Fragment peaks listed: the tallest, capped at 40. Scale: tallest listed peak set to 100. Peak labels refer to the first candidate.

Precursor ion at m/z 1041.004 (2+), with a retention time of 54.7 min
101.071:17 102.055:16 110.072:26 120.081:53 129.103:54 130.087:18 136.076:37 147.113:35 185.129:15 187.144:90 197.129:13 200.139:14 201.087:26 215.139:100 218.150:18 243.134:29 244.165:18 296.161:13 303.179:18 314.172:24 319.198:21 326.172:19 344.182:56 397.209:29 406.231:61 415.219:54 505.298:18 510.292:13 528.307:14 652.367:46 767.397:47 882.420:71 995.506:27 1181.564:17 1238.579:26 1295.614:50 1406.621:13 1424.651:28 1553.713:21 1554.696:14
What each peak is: 147.11 [y1], 218.15 [y2], 319.20 [y3], 406.23 [y4], 505.30 [y5], 652.37 [y6], 767.40 [y7], 882.42 [y8], 995.51 [y9], 1181.56 [y11], 1295.61 [y13], 1424.65 [y14], 215.14 [b2], 344.18 [b3], 415.22 [b4], 528.31 [b5], 129.10 [y1-H2O], 130.09 [y1-NH3], 200.14 [y2-H2O], 197.13 [b2-H2O], 326.17 [b3-H2O], 397.21 [b4-H2O], 510.29 [b5-H2O], 187.14 [a2], 185.13 [int(AL)], 201.09 [int(EA)], 243.13 [int(LE)], 296.16 [int(LEA-H2O)], 314.17 [int(LEA)], 102.06 [immonium E], 120.08 [immonium F]
Possible identities:
1. TLEALEEGGGELN[+0.9840]DFVSTAK (confidence 99%)
Modifications: deamidation on N13
Formula: C89H141N21O36
Calculated monoisotopic mass: 2079.9848 Da
Explained intensity: 85%
Protein match: Protein strawberry notch homolog 1 (SBNO1, A3KN83)
Species: Homo sapiens

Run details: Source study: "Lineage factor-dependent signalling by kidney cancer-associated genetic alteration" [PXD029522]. Species: Homo sapiens. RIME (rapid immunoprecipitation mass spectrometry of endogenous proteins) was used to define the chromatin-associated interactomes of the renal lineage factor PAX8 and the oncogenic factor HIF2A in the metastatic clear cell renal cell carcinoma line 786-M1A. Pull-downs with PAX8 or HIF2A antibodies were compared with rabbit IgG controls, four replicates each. Experimental condition: material: cells; health: clear cell renal cell carcinoma; treatment: anti-PAX8 pull-down. Proteins were cut into peptides with trypsin. Spectra from Q Exactive, fragmentation method HCD.